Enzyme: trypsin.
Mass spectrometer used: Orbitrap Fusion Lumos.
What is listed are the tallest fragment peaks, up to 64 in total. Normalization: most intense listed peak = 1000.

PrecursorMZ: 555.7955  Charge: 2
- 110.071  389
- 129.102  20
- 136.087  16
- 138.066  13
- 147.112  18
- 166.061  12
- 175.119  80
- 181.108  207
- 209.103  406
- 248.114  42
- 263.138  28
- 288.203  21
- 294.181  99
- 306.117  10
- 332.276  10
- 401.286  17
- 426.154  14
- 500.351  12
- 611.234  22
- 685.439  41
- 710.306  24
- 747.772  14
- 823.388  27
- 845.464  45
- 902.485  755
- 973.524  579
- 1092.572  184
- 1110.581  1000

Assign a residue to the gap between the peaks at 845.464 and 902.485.
The step is 57.021; glycine (G) has residue mass 57.021 and matches it.

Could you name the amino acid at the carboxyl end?
R, that is, arginine.

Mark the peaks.
H immonium: 110.071
y1: 175.119
a2: 181.108
b2: 209.103
b3-H2O: 248.114
y2: 288.203
b6^2: 306.117
y3: 401.286
b4: 426.154
y4: 500.351
b6: 611.234
y6: 685.439
b7: 710.306
b8: 823.388
y7: 845.464
y8: 902.485
y9: 973.524
prec: 1110.581

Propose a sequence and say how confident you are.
{"HAGC(+57.02)GQVLLR": "confident"}

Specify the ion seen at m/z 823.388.
m/z 823.388 is identified as b8, representing the first 8 residues (HAGCGQVL), charge 1+.

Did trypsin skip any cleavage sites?
There are none.

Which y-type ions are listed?
y1, y2, y3, y4, y6, y7, y8 and y9.

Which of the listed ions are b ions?
b2, b4, b6, b7 and b8.